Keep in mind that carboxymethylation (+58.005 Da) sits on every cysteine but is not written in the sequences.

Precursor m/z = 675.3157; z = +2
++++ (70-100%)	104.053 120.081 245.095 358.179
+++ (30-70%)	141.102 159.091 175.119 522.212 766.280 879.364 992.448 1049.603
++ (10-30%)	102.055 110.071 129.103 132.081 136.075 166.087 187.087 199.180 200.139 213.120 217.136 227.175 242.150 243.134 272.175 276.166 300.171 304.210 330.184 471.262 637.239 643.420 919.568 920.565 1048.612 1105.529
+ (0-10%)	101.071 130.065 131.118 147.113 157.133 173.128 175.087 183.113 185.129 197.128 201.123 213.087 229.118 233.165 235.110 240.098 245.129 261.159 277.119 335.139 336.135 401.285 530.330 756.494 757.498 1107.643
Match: (+42.01)-AMILLEDWCR
Est. probability: 0.99
Modifications: acetylation on the N-terminus
Calculated monoisotopic mass: 1348.6155 Da
Precursor error: +1.0 ppm
Explained intensity: 53%
Bond coverage: 8 of 9
Protein match: PNMA family member 1 (PNMA1, F7FH11)
Location: 2-11
Taxon: Callithrix jacchus
Identified fragments:
102.06 → immonium E
104.05 → immonium M
159.09 → immonium W
175.12 → y1
199.18 → internal-IL-CO
217.14 → internal-MI-CO
227.18 → internal-IL
243.13 → internal-LE
245.10 → b2
245.13 → internal-MI
330.18 → a3
336.14 → y2
358.18 → b3
471.26 → b4
522.21 → y3
637.24 → y4
766.28 → y5
879.36 → y6
992.45 → y7
1105.53 → y8

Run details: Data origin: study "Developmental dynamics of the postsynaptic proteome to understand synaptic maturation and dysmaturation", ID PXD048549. The study's record names Callithrix jacchus and Mus musculus. Sample details: health: normal; time: adult; extract: postsynaptic density fraction. Peptides were produced with trypsin as the protease. Measured on Q Exactive HF-X (HCD).